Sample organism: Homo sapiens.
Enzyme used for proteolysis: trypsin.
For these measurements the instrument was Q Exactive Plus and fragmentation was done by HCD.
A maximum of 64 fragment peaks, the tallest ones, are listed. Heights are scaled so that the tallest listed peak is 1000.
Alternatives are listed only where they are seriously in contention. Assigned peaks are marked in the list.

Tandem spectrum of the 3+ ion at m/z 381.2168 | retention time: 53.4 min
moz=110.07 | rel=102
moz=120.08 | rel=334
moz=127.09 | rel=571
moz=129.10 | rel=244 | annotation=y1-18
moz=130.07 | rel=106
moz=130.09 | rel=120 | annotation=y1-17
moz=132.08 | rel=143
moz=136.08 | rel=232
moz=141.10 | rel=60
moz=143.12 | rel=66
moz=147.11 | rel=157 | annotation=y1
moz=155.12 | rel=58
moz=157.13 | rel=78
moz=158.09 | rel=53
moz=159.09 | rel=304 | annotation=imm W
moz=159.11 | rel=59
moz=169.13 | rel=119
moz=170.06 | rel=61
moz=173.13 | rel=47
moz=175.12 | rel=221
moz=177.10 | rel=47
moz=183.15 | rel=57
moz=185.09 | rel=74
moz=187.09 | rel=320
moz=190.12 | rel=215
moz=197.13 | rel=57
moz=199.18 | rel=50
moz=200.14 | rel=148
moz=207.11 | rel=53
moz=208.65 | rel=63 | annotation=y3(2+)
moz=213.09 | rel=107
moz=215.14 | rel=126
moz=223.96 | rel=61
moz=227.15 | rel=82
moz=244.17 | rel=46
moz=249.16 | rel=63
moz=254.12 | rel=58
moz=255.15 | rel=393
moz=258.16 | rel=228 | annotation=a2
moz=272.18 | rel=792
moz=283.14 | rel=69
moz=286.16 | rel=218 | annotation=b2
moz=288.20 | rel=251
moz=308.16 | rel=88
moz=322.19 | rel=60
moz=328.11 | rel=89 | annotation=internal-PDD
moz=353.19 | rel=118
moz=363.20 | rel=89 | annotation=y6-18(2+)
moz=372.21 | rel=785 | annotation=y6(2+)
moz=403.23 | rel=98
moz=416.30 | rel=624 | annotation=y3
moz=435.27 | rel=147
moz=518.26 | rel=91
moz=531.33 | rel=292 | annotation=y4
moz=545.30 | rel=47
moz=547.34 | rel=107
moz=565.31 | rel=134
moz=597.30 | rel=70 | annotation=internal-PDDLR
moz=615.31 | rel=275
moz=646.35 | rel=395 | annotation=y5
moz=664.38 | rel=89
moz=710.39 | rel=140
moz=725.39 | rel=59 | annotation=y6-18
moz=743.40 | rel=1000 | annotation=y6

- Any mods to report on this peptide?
  No modification to report.

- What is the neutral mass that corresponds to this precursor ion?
  Take the m/z, subtract 1.00728, multiply what remains by 3, and you get 1140.629 Da.

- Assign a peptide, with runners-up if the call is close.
    VWIPDDLRK, 0.99

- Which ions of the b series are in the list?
  b2.

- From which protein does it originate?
  Peroxisomal ATPase PEX1 (PEX1, O43933), residues 412 to 420.

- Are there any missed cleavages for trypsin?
  Cleavage was missed after R8, for a total of 1.